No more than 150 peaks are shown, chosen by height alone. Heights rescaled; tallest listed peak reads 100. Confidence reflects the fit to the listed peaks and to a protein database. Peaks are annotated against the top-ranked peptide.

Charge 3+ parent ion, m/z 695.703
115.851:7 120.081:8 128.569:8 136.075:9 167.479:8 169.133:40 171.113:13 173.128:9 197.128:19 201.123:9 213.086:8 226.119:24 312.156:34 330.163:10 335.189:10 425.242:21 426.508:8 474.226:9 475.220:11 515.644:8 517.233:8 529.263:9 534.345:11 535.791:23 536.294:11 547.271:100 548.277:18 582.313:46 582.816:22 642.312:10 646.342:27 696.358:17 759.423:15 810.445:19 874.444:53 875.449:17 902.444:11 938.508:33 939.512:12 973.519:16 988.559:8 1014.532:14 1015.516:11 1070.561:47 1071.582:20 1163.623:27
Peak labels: internal PV-28 = 169.133, b2 = 171.113, internal SL-28 = 173.128, internal PV = 197.128, internal SL = 201.123, internal PD = 213.086, internal PVD = 312.156, internal SLE = 330.163, y3 = 335.189, internal LPVD = 425.242, b5 = 474.226, y5-18 = 529.263, y10(2+) = 535.791, y10(2+) iso1 = 536.294, y5 = 547.271, y5 iso1 = 548.277, b7-18 = 642.312, y6 = 646.342, y7 = 759.423, y8 = 874.444, y8 iso1 = 875.449, b9 = 902.444, y9 = 973.519, b10 = 1015.516, y10 = 1070.561
ID: VASESVSLELPVDIVPDSTK (prob. 99%)
Modifications: none | Formula: C91H153N21O34 | Theoretical neutral mass: 2084.0889 Da | Explained intensity: 62% | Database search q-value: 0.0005 | Source protein: Alpha-2-macroglobulin-like protein 1 (A2ML1, A8K2U0) | Taxon: Homo sapiens | Precursor neutral mass: 2084.087 Da | Order taken from the database: V1-A2, S3-S5, V6-E9, P16-D17, S18-K20

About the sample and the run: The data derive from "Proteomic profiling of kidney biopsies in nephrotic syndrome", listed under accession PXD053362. Derived from Homo sapiens. Recorded for this sample: material: laser-microdissected kidney biopsy tissue (FFPE); clinical group: idiopathic nephrotic syndrome. Enzyme: trypsin. These are HCD spectra acquired on Orbitrap Exploris 480.